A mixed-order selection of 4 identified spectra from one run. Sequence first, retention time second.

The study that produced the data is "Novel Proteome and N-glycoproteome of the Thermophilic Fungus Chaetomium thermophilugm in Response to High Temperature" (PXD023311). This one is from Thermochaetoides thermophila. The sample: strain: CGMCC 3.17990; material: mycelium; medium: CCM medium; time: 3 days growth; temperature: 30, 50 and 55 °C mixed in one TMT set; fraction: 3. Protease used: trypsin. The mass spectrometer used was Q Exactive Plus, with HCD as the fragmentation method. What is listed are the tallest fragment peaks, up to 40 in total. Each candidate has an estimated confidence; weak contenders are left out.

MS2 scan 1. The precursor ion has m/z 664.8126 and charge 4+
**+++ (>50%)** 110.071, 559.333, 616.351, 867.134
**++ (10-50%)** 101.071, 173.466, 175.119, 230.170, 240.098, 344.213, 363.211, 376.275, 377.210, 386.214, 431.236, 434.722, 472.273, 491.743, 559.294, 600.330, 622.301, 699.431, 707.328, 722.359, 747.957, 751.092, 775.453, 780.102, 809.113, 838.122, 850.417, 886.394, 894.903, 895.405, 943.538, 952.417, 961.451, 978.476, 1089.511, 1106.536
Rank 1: (tmt)-ITDGHN(deam)NTQSDHQQQYQQQR, probability 90% / (tmt)-ITDGHNN(deam)TQSDHQQQYQQQR, probability 5%
The site of the modification is ambiguous.
Annotated peaks (top candidate): 101.071 [Q immonium], 110.071 [H immonium], 175.119 [y1], 230.170 [cleaved tag], 377.210 [b5^2], 431.236 [y3], 434.722 [b6^2], 491.743 [b7^2], 559.294 [y4], 559.333 [b3], 616.351 [b4], 622.301 [y9^2], 707.328 [b11^2], 722.359 [y5], 850.417 [y6], 886.394 [y14-NH3^2], 894.903 [y14^2], 895.405 [b14-NH3^2], 952.417 [y15^2], 961.451 [y7-NH3], 978.476 [y7], 1089.511 [y8-NH3], 1106.536 [y8]
Elution time: 11.6 minutes

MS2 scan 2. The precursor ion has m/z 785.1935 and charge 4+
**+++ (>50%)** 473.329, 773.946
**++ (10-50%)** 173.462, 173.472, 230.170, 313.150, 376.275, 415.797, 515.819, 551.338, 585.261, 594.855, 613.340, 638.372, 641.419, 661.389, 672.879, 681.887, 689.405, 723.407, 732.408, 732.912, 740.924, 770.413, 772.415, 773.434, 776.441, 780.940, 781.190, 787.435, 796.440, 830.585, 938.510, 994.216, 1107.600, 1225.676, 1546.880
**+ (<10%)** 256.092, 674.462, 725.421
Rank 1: (tmt)-SK(tmt)PTSAASSSTQPQSSTTDK(tmt)PK(tmt), probability 99%
Annotated peaks: 230.170 [cleaved tag], 313.150 [int PQS], 376.275 [y1], 415.797 [y3^2], 473.329 [y2], 515.819 [b6^2], 551.338 [b7^2], 594.855 [b8^2], 638.372 [b9^2], 661.389 [y8^2], 672.879 [b10-H2O^2], 674.462 [b2], 681.887 [b10^2], 723.407 [b11-H2O^2], 725.421 [y9^2], 732.408 [b11^2], 732.912 [b11^2 M+1], 773.946 [y10^2], 780.940 [prec-NH3^4], 781.190 [prec-NH3^4 M+1], 787.435 [b12-H2O^2], 796.440 [b12^2], 830.585 [y3], 1546.880 [y10]
Elution time: 13.5 minutes

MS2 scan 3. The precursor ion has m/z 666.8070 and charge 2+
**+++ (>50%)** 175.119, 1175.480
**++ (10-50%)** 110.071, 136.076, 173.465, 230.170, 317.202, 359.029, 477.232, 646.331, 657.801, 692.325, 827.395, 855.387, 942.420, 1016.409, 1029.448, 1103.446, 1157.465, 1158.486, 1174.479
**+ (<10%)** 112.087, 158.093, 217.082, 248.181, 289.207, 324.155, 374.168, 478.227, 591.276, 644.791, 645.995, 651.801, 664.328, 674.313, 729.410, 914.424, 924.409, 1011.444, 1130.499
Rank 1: (tmt)-SC(cam)GGTYSSER, probability 99%
Annotated peaks: 112.087 [R-NH3 immonium], 136.076 [Y immonium], 158.093 [y1-NH3], 175.119 [y1], 217.082 [int SE], 230.170 [cleaved tag], 289.207 [a1], 317.202 [b1], 374.168 [y3-NH3], 477.232 [b2], 478.227 [y4], 591.276 [b4], 657.801 [prec-H2O^2], 664.328 [a5], 674.313 [b5-H2O], 692.325 [b5], 827.395 [a6], 855.387 [b6], 914.424 [a7], 924.409 [b7-H2O], 942.420 [b7], 1011.444 [b8-H2O], 1016.409 [y9], 1029.448 [b8], 1130.499 [a9], 1158.486 [b9]
Elution time: 10.7 minutes

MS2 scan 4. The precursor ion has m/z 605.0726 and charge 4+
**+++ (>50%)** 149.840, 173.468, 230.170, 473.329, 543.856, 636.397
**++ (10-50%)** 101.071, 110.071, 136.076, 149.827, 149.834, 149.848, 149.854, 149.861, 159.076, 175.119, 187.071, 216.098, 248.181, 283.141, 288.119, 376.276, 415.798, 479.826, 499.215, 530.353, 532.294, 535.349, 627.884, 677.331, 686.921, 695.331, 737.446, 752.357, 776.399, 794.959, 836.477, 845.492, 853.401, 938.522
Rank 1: SAGETPGQTDTTGQQQK(tmt)PK(tmt), probability 99%
Annotated peaks: 101.071 [Q immonium], 159.076 [b2], 187.071 [int GE], 216.098 [b3], 230.170 [cleaved tag], 283.141 [int PGQ], 288.119 [int GET], 376.276 [y1], 415.798 [y3^2], 473.329 [y2], 479.826 [y4^2], 499.215 [int PGQTD], 543.856 [y5^2], 627.884 [y7-NH3^2], 636.397 [y7^2], 686.921 [y8^2], 737.446 [y9^2], 794.959 [y10^2], 836.477 [y11-H2O^2]
Elution time: 12.1 minutes